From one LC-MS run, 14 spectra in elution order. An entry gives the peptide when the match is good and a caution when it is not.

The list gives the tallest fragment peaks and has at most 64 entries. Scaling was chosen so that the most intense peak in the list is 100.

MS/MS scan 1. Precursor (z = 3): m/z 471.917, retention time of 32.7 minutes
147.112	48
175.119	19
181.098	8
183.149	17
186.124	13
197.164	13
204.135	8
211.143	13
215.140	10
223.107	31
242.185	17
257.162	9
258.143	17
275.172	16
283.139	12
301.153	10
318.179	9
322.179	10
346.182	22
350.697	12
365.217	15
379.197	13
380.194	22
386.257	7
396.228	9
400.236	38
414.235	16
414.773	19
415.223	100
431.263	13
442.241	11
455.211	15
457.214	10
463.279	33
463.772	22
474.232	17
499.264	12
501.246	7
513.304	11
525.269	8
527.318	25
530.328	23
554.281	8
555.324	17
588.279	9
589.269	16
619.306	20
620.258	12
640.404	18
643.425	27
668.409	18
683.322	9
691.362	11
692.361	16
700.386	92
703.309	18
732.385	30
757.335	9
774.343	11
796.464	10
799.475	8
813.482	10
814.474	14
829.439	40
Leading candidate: GKVEIIANDQGNR
How sure: 0.99
Next best: n/a
Formula: C58H100N20O21
Explained intensity: 15%
Cleavage: one end was not made by the enzyme
Explained peaks:
  175.119 y1
  186.124 b2
  346.182 y3
  396.228 b4-H2O
  414.235 b4
  457.214 y4-NH3
  527.318 b5
  589.269 y5
  640.404 b6
  703.309 y6
  774.343 y7

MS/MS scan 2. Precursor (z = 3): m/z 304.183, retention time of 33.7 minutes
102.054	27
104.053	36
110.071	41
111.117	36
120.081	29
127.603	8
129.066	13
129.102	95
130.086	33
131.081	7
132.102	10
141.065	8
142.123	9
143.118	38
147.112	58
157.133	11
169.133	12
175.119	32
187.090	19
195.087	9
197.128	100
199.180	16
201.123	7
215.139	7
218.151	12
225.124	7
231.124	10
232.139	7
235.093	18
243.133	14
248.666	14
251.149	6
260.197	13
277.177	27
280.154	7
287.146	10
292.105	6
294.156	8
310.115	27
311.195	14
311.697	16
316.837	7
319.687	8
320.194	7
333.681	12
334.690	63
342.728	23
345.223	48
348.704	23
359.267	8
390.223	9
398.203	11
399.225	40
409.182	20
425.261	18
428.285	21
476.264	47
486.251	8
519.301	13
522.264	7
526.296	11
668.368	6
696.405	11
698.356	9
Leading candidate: LTGIKHEL
How sure: 0.99
Next best: n/a
Formula: C41H71N11O12
Explained intensity: 24%
Cleavage: one end was not made by the enzyme
Explained peaks:
  102.054 immonium E
  110.071 immonium H
  132.102 y1
  197.128 b2-H2O
  215.139 b2
  243.133 y2-H2O
  320.194 y5^2
  348.704 y6^2
  390.223 b7^2
  398.203 y3
  399.225 y7^2
  526.296 y4
  696.405 y6

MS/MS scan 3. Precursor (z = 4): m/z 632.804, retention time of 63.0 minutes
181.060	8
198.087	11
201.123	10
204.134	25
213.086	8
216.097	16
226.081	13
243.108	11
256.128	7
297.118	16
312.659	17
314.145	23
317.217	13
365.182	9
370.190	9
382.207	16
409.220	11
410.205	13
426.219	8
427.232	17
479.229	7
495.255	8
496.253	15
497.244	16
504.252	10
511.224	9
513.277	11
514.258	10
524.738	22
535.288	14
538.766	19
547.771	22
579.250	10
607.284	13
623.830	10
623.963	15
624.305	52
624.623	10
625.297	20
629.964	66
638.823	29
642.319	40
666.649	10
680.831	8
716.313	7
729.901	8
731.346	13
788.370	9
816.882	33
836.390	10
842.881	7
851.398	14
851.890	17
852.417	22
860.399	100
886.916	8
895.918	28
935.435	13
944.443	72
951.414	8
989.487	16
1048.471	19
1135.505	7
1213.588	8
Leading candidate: HIGHTGYLNTVTVSPDGSLC[Carbamidomethyl]ASGGK
How sure: 0.90
Next best: n/a
Formula: C107H170N32O37S
Explained intensity: 24%
Cleavage: one end was not made by the enzyme
Explained peaks:
  198.087 ASG-H2O internal
  204.134 y2
  216.097 ASG internal
  256.128 b7^3
  409.220 IGHT internal
  497.244 b9^2
  524.738 y11^2
  538.766 b10-H2O^2
  547.771 b10^2
  579.250 y6
  638.823 b12-H2O^2
  816.882 y17-NH3^2
  836.390 y9
  951.414 y10
  1048.471 y11
  1135.505 y12

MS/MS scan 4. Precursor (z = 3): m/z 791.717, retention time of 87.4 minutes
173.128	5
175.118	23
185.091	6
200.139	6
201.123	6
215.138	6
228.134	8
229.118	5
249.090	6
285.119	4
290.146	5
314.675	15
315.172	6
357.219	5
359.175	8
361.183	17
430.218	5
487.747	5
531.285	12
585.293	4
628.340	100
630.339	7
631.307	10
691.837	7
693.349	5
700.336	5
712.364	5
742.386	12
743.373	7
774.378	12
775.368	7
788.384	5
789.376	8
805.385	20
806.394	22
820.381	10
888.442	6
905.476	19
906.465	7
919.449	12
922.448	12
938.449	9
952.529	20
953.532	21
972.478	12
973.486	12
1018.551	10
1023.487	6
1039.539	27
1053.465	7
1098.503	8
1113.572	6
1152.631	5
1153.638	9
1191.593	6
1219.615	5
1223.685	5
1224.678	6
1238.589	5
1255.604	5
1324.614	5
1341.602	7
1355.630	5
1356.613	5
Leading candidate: KDLYANN[Deamidated]VLSGGTTM[Oxidation]YPGIADR
How sure: 0.50
Next best: KDLYAN[Deamidated]NVLSGGTTM[Oxidation]YPGIADR - 0.35
The fragments leave the site open.
Explained peaks, assuming the first:
  175.118 y1
  290.146 y2
  314.675 y6^2
  357.219 b3
  361.183 y3
  531.285 y5
  628.340 y6
  774.378 y7-NH3
  820.381 b7
  919.449 b8
  938.449 y8
  1341.602 y13

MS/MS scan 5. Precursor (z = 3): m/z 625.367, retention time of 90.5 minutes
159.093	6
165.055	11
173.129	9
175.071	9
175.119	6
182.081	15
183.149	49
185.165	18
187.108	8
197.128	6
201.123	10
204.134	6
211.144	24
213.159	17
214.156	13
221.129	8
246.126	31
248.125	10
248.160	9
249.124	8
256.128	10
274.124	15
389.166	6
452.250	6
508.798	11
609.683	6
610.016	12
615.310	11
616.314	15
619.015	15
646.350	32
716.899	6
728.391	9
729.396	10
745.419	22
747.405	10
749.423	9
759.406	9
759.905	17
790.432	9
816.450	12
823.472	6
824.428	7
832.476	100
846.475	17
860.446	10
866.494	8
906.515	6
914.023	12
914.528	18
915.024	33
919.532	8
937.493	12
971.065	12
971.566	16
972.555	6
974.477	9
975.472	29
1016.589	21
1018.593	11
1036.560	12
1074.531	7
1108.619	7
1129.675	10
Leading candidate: PIPRPGEVLGLVGTNGIGK
How sure: 0.90
Next best: n/a
Formula: C84H144N24O24
Explained intensity: 37%
Cleavage: one end was not made by the enzyme
Explained peaks:
  183.149 a2
  187.108 y2-NH3
  204.134 y2
  211.144 b2
  508.798 b10^2
  646.350 y7
  728.391 y8-NH3
  729.396 b7-H2O
  745.419 y8
  747.405 b7
  823.472 y17-H2O^2
  832.476 y17^2
  846.475 b8
  1016.589 b10
  1129.675 b11

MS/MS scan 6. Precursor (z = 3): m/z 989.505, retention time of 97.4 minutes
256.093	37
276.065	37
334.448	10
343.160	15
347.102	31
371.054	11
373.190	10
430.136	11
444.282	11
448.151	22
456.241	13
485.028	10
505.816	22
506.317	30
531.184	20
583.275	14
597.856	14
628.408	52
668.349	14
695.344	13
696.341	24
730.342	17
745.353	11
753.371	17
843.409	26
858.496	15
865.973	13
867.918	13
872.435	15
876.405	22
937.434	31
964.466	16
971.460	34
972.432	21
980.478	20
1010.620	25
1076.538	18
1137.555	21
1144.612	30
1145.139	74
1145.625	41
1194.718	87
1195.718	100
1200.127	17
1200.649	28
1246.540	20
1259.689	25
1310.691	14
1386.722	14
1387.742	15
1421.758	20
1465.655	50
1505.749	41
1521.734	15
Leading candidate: DC[Carbamidomethyl]ATTQPLQETHTSSIPSPTALPISALK picked at isotope +2
How sure: 0.85
Next best: n/a
Formula: C127H210N34O45S
Explained intensity: 41%
Explained peaks:
  276.065 b2
  347.102 b3
  430.136 b4-H2O
  448.151 b4
  505.816 y10^2
  506.317 y10^2 iso1
  531.184 b5-H2O
  597.856 y12^2
  628.408 y6
  1010.620 y10
  1144.612 y22^2
  1194.718 y12
  1195.718 y12 iso1
  1200.127 y23-NH3^2
  1465.655 b13-H2O

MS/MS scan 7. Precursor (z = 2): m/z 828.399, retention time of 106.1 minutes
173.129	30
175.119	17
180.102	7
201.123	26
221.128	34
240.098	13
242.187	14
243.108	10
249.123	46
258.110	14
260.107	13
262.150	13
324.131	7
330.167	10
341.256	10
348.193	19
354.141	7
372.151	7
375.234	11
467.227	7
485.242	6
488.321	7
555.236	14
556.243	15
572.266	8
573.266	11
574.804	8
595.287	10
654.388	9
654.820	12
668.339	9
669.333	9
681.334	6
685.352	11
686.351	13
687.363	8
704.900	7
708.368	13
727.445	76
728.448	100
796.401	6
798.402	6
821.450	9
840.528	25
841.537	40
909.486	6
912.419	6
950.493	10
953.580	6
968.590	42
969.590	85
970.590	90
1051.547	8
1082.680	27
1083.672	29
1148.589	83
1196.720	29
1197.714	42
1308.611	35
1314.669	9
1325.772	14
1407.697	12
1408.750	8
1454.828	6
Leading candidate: TFVC[Carbamidomethyl]PTEIIAFSDR
How sure: 0.90
Next best: n/a
Formula: C74H114N18O23S
Explained intensity: 24%
Cleavage: one end was not made by the enzyme
Explained peaks:
  175.119 y1
  221.128 a2
  249.123 b2
  348.193 b3
  574.804 y10^2
  595.287 y5
  654.820 y11^2
  708.368 y6
  821.450 y7
  950.493 y8
  1051.547 y9
  1148.589 y10
  1308.611 y11
  1407.697 y12

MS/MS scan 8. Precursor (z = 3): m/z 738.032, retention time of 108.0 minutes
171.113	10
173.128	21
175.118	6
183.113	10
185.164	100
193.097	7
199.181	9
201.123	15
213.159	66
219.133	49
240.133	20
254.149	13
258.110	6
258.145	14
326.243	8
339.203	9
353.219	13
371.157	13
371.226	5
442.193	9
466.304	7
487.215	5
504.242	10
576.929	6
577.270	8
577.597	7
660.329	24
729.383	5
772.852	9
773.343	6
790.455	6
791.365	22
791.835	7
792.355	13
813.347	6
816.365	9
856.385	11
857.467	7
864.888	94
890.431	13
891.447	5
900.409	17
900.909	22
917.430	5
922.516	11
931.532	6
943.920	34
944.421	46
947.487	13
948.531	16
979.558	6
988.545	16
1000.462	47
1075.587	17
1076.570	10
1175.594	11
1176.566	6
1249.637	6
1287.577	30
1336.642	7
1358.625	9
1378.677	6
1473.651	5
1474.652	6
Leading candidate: VIISAPSADAPMFVMGVNQDK, carrying a sodium ion in place of a proton (+21.982 Da) at an undetermined site
How sure: 0.90
Next best: n/a
Explained peaks:
  173.128 IS-CO internal
  183.113 IS-H2O internal
  185.164 a2
  201.123 IS internal
  213.159 b2
  326.243 b3
  466.304 b5-H2O
  487.215 y4-NH3
  504.242 y4
  660.329 y6
  772.852 y14^2
  791.365 y7
  816.365 y15^2
  856.385 y16-NH3^2
  864.888 y16^2
  890.431 y8
  900.409 y17^2
  900.909 y17^2 iso1
  943.920 y18^2
  944.421 y18^2 iso1
  947.487 b10
  1000.462 y19^2
  1175.594 b12
  1336.642 y12
  1473.651 y13
  1474.652 y13 iso1

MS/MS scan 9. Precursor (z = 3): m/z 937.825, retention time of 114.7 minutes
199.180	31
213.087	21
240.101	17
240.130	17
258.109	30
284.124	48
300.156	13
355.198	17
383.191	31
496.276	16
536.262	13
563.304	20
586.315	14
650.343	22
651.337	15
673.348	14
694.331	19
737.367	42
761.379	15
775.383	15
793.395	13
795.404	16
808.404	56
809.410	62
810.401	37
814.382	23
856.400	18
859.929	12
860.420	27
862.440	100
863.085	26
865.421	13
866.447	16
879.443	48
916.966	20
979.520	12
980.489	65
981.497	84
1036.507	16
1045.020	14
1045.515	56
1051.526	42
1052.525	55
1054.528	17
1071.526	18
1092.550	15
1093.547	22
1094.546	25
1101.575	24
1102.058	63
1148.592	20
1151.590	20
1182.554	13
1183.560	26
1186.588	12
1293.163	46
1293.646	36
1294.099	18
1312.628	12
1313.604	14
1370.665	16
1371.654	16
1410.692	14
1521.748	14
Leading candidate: LLPDAVLEQ[Deamidated]LTTASEADIKESPENVK
How sure: 0.40
Next best: LLPDAVLEQLTTASEADIKESPENVK picked at isotope +1 - 0.05
Explained peaks, assuming the first:
  199.180 a2
  284.124 PDA internal
  300.156 ADI internal
  383.191 PDAV internal
  496.276 PDAVL internal
  586.315 y5
  673.348 y6
  809.410 y15^2
  859.929 y16^2
  862.440 y24^3
  1036.507 y19-H2O^2
  1045.515 y19^2
  1093.547 y20-NH3^2
  1102.058 y20^2
  1151.590 y21^2
  1293.163 y24^2

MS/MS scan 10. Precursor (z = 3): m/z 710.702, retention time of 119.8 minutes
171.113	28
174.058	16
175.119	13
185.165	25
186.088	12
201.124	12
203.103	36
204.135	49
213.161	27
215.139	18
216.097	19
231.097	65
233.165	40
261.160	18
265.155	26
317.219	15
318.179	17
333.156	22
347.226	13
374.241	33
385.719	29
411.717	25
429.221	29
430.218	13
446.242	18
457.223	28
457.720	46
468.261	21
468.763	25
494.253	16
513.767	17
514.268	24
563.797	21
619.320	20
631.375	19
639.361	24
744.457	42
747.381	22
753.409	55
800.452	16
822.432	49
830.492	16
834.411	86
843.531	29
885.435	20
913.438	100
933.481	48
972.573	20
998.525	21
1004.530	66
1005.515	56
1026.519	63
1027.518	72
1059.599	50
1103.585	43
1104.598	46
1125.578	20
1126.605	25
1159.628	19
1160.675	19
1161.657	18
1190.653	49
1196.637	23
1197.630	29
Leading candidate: [Carbamyl]-MVRPLNC[Carbamidomethyl]IVAVSQNMGIGK
How sure: 0.55
Next best: n/a
Explained peaks:
  204.135 y2
  317.219 y3
  374.241 y4
  430.218 b3
  457.720 b7^2
  494.253 y10-NH3^2
  514.268 b8^2
  563.797 b9^2
  619.320 y6
  747.381 y7
  834.411 y8
  933.481 y9
  1004.530 y10
  1027.518 b8
  1103.585 y11
  1104.598 y11 iso1
  1126.605 b9
  1197.630 b10

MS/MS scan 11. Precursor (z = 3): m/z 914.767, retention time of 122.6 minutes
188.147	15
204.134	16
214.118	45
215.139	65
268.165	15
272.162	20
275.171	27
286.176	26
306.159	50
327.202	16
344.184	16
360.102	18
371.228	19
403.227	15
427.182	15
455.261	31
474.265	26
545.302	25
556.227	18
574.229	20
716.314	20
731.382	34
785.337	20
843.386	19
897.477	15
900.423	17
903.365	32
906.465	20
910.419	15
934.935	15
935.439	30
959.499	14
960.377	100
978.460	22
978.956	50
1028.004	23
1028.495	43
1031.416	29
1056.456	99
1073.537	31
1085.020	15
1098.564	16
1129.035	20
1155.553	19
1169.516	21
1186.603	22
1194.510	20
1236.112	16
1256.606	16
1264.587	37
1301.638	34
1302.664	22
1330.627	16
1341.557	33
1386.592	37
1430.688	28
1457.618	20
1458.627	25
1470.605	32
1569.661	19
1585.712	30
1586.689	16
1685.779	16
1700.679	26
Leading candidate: TIEDDLVSALVQ[Deamidated]AGC[Carbamidomethyl]IPENHGTDMR
How sure: 0.70
Next best: TIEDDLVSALVQAGC[Carbamidomethyl]IPENHGTDMR picked at isotope +1 - 0.15
Either deamidation, or the instrument picked a heavier isotope.
Explained peaks, assuming the first:
  215.139 b2
  272.162 SAL internal
  306.159 y2
  344.184 b3
  360.102 EDD internal
  371.228 LVSA internal
  556.227 b5-H2O
  574.229 b5
  716.314 y6
  785.337 y14-NH3^2
  843.386 y15^2
  935.439 y17^2
  978.956 y18^2
  1028.495 y19^2
  1056.456 y9
  1085.020 y20^2
  1169.516 y10
  1264.587 y23^2
  1386.592 y12
  1457.618 y13
  1458.627 y13 iso1
  1569.661 y14-NH3
  1586.689 y14

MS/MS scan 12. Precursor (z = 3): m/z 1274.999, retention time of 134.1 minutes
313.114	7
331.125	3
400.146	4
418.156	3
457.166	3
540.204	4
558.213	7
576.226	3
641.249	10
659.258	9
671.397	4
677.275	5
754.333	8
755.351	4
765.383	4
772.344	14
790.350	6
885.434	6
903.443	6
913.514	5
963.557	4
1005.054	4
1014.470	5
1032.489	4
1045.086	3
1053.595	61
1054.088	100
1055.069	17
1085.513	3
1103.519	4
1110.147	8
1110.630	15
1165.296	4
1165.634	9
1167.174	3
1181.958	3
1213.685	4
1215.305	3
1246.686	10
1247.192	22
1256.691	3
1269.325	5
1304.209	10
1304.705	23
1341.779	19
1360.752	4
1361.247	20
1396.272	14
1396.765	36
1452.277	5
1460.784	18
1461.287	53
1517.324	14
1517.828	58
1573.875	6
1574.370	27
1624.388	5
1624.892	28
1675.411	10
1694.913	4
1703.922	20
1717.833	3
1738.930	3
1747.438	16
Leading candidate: DGSASGTTLLEALDC[Carbamidomethyl]ILPPTRPTDKPLRLPLQDVY
How sure: 0.90
Next best: n/a
Formula: C168H276N44O55S
Explained intensity: 65%
Cleavage: one end was not made by the enzyme
Explained peaks:
  313.114 b4-H2O
  331.125 b4
  400.146 b5-H2O
  418.156 b5
  457.166 b6-H2O
  558.213 b7-H2O
  576.226 b7
  659.258 b8-H2O
  671.397 y11^2
  677.275 b8
  772.344 b9-H2O
  790.350 b9
  885.434 b10-H2O
  903.443 b10
  1005.054 y17^2
  1014.470 b11-H2O
  1032.489 b11
  1045.086 y18-NH3^2
  1053.595 y18^2
  1054.088 y18^2 iso1
  1085.513 b12-H2O
  1103.519 b12
  1110.147 y19^2
  1213.685 y10
  1246.686 y21^2
  1247.192 y21^2 iso1
  1269.325 precursor-NH3^3
  1304.209 y22^2
  1304.705 y22^2 iso1
  1341.779 y11
  1360.752 y23^2
  1396.272 y24^2
  1396.765 y24^2 iso1
  1452.277 y25-NH3^2
  1460.784 y25^2
  1461.287 y25^2 iso1
  1517.324 y26^2
  1573.875 y27^2
  1624.388 y28^2
  1694.913 y30-NH3^2
  1717.833 b17

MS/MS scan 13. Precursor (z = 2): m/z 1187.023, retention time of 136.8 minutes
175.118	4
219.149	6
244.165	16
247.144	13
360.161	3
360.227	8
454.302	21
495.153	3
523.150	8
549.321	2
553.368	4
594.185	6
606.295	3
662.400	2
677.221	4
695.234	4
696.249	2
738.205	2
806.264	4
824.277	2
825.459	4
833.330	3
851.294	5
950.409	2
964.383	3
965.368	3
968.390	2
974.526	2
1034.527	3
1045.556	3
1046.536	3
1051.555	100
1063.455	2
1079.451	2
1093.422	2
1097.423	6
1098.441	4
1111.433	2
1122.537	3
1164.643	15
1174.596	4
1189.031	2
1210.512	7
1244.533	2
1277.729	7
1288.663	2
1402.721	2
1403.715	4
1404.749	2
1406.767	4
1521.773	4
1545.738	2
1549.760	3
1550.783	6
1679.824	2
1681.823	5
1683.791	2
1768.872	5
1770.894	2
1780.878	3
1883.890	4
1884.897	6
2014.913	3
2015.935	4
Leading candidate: C[Pyro-carbamidomethyl]DTYATEFDLEAEEYVPLPK
How sure: 0.70
Next best: n/a
Explained peaks:
  244.165 y2
  454.302 y4
  495.153 a4
  523.150 b4
  553.368 y5
  594.185 b5
  677.221 b6-H2O
  695.234 b6
  806.264 b7-H2O
  824.277 b7
  974.526 y8
  1045.556 y9
  1174.596 y10
  1402.721 y12
  1549.760 y13

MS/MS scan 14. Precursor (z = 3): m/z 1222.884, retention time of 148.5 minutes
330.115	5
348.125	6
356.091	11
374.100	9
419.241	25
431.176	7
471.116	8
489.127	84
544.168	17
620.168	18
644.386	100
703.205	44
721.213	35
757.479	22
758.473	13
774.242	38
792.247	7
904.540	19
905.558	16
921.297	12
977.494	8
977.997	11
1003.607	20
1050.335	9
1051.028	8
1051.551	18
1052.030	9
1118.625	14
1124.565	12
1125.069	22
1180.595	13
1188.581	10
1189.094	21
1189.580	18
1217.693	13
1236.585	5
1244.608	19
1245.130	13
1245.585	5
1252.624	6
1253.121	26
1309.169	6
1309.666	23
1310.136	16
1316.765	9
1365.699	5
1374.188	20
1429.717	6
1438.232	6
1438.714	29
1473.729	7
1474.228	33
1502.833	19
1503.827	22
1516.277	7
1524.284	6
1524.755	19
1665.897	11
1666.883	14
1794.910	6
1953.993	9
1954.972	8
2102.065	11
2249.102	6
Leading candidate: C[Pyro-carbamidomethyl]TEDMTAEELQQFFC[Carbamidomethyl]QYGEVVDVFIPKPFR
How sure: 0.70
Next best: n/a
Explained peaks:
  348.125 DMT internal
  356.091 b3-H2O
  374.100 b3
  419.241 y3
  431.176 TAEE internal
  471.116 b4-H2O
  489.127 b4
  620.168 b5
  644.386 y5
  703.205 b6-H2O
  721.213 b6
  757.479 y6
  774.242 b7-H2O
  792.247 b7
  904.540 y7
  921.297 b8
  977.494 y16^2
  977.997 y16^2 iso1
  1003.607 y8
  1050.335 b9
  1051.028 y17^2
  1118.625 y9
  1124.565 y18^2
  1125.069 y18^2 iso1
  1188.581 y19^2
  1217.693 y10
  1252.624 y20^2
  1309.169 y21^2
  1316.765 y11
  1473.729 y24^2
  1502.833 y13
  1503.827 y13 iso1
  1665.897 y14
  1953.993 y16

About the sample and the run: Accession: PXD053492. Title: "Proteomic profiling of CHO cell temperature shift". The origin of the sample is Cricetulus griseus. Conditions of this sample: strain: CHO-K1 (monoclonal antibody producing); material: cells; medium: SFM-II; treatment: 37 °C (no shift). Proteolysis was carried out with trypsin. Measured on Orbitrap Eclipse (HCD).